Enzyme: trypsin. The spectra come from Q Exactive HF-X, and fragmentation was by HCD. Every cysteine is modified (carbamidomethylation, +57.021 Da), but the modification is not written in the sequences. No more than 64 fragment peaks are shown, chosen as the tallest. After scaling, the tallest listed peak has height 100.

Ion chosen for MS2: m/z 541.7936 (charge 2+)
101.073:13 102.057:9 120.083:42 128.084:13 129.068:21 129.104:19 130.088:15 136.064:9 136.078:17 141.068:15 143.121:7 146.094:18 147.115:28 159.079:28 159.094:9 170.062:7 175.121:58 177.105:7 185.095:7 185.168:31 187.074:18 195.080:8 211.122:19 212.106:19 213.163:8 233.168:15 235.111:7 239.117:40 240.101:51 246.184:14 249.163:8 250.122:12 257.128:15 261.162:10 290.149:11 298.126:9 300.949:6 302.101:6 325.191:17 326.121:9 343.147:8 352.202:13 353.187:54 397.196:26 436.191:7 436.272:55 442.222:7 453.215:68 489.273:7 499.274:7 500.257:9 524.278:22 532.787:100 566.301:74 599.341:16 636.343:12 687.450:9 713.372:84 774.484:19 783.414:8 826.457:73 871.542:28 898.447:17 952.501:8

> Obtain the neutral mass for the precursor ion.
With 1.00728 as the proton mass, (m/z − 1.00728) × 2 = 1081.573 Da.

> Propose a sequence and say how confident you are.
QQLFIYDR 99%

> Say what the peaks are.
p-H2O++ (532.787); y5 (713.372); y4 (566.301); y6 (826.457); y3 (453.215); y1 (175.121); b3-NH3 (353.187); b2-NH3 (240.101); imm(F) (120.083); b2-H2O (239.117); imm(Y) (136.078); b2 (257.128); int LF-CO (233.168); a1 (101.073); b3-H2O (352.202); y2 (290.149); int LF (261.162); b4-NH3 (500.257); y3-NH3 (436.191); b4-H2O (499.274)
Likely interfering peptide: GEDFFNVEK [z=2] - y1 (147.115); b2 (187.074); b3 (302.101); y4 (489.273); y5 (636.343); y6 (783.414); y7 (898.447)